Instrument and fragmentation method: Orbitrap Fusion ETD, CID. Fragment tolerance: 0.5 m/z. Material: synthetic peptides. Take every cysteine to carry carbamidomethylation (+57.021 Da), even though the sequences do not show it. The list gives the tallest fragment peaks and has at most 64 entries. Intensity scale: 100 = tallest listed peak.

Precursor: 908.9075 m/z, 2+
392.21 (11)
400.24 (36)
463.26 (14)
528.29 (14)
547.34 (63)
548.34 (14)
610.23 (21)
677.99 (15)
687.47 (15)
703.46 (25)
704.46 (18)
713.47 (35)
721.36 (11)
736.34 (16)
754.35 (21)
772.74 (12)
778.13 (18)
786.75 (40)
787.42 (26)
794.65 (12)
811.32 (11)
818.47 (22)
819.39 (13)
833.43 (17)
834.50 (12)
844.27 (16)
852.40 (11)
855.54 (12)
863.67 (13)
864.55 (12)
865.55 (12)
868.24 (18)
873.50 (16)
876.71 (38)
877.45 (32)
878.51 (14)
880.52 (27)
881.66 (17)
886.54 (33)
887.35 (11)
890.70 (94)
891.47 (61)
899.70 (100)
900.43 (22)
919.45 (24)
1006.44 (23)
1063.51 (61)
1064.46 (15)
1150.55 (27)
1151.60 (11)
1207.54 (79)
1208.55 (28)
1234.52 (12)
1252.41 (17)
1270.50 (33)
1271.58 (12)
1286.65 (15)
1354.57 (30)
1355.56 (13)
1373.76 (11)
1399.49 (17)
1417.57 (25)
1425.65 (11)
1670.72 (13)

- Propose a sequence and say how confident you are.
    DEFAM(ox)GSGSTDGVFGPVK - confident

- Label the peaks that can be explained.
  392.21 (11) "b3"
400.24 (36) "y4"
463.26 (14) "b4"
528.29 (14) "?"
547.34 (63) "y5"
548.34 (14) "y5 M+1"
610.23 (21) "b5"
677.99 (15) "y14++"
687.47 (15) "?"
703.46 (25) "y7"
704.46 (18) "?"
713.47 (35) "y15++"
721.36 (11) "?"
736.34 (16) "b7-H2O"
754.35 (21) "b7"
772.74 (12) "?"
778.13 (18) "?"
786.75 (40) "y16++"
787.42 (26) "?"
794.65 (12) "?"
811.32 (11) "b8"
818.47 (22) "y8"
819.39 (13) "y8 M+1"
833.43 (17) "?"
834.50 (12) "?"
844.27 (16) "?"
852.40 (11) "?"
855.54 (12) "?"
863.67 (13) "?"
864.55 (12) "?"
865.55 (12) "?"
868.24 (18) "?"
873.50 (16) "?"
876.71 (38) "?"
877.45 (32) "?"
878.51 (14) "?"
880.52 (27) "?"
881.66 (17) "?"
886.54 (33) "?"
887.35 (11) "?"
890.70 (94) "?"
891.47 (61) "?"
899.70 (100) "precursor-H2O++"
900.43 (22) "?"
919.45 (24) "y9"
1006.44 (23) "y10"
1063.51 (61) "y11"
1064.46 (15) "y11 M+1"
1150.55 (27) "y12"
1151.60 (11) "y12 M+1"
1207.54 (79) "y13"
1208.55 (28) "y13 M+1"
1234.52 (12) "?"
1252.41 (17) "b13-H2O"
1270.50 (33) "b13"
1271.58 (12) "b13 M+1"
1286.65 (15) "?"
1354.57 (30) "y14"
1355.56 (13) "y14 M+1"
1373.76 (11) "?"
1399.49 (17) "b14-H2O"
1417.57 (25) "b14"
1425.65 (11) "y15"
1670.72 (13) "b17"

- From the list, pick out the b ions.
  b3, b4, b5, b7, b8, b13, b14 and b17.

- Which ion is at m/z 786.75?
  The m/z 786.75 peak is y16++, meaning the last 16 residues (FAMGSGSTDGVFGPVK), charge 2+.